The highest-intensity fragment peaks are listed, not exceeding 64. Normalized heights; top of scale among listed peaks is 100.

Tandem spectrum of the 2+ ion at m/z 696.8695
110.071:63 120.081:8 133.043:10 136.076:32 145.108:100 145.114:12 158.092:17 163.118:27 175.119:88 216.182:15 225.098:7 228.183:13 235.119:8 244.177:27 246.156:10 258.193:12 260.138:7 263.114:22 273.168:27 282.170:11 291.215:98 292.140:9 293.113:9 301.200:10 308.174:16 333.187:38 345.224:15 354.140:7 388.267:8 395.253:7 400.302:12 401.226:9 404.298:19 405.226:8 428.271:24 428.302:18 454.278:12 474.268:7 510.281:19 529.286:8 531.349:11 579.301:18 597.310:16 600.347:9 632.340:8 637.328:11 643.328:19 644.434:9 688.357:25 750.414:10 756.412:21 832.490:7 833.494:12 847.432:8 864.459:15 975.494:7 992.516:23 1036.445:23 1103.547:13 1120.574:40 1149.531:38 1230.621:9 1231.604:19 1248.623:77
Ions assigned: 175.119 = y1 +R, 345.224 = y3 +AV, 474.268 = y4 +E, 637.328 = y5 +Y, 750.414 = y6 +L, 864.459 = y7 +N, 992.516 = y8 +Q, 1120.574 = y9 +Q, 273.168 = b1 +(itraq4)-Q, 401.226 = b2 +Q, 529.286 = b3 +Q, 643.328 = b4 +N, 756.412 = b5 +L, 158.092 = y1-NH3, 847.432 = y7-NH3, 975.494 = y8-NH3, 1103.547 = y9-NH3, 688.357 = parent-NH3++, 136.076 = immonium Y, 145.108 = intact tag
First choice: (itraq4)-QQQNLYEAVR
ID confidence: very high, 99%
Modifications: an iTRAQ 4-plex tag on the N-terminus
Elemental formula: C57[13C]3H97N18[15N]O19
Calculated monoisotopic mass: 1391.7279 Da
Precursor mass error: -2.5 ppm
Backbone bonds with an ion: 8 of 9
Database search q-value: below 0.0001
Protein: Cilia- and flagella-associated protein 58 (Cfap58, B2RW38)
Protein's organism: Mus musculus
Observed mass: 1391.724 Da
Order taken from the database: A8-V9

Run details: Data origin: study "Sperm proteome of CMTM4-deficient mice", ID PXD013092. The specimen is from Mus musculus. Enzyme: trypsin. The instrument in this experiment was Q Exactive.